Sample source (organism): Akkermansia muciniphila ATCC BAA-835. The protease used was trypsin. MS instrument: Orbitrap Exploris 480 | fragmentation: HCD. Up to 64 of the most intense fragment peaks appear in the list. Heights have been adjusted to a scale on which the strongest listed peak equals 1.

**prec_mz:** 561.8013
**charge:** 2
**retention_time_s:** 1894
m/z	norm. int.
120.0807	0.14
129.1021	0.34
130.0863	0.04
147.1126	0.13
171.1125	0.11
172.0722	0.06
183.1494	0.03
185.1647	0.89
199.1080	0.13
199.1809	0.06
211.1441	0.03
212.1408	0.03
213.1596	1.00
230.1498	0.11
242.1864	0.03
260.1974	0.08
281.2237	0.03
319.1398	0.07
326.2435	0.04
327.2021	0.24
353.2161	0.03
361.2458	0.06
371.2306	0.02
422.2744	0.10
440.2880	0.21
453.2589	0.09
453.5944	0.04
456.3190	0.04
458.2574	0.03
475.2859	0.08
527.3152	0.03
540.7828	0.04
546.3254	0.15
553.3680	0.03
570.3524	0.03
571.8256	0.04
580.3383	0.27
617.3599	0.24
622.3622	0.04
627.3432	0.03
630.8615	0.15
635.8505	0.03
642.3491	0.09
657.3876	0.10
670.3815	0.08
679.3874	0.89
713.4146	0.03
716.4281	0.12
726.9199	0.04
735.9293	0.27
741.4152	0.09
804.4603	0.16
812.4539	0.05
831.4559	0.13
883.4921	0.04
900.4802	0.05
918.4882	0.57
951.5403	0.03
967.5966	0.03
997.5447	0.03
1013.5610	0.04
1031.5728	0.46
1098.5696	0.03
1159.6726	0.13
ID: NGFFSNPVLK 90%
Modified residues: none; Calculated mass: 1121.5869 Da; Bonds covered: 7 of 9; From protein: 2,5-didehydrogluconate reductase (Amuc_1800, B2UN07)
Identified fragments: immonium F = 120.0807, y1-H2O = 129.1021, y1-NH3 = 130.0863, y1 = 147.1126, b2 = 172.0722, y2-H2O = 242.1864, y2 = 260.1974, b3 = 319.1398, y4 = 456.3190, y5 = 570.3524, y6 = 657.3876, y7 = 804.4603, y8 = 951.5403
Looks chimeric with: VLIPTKLSDVAANTLK/3 at m/z 561.67, with b2 = 213.1596, b3 = 326.2435, y3 = 361.2458, y4 = 475.2859, y5 = 546.3254, y6 = 617.3599, y7 = 716.4281, y8 = 831.4559, y9 = 918.4882, y10 = 1031.5728, y11 = 1159.6726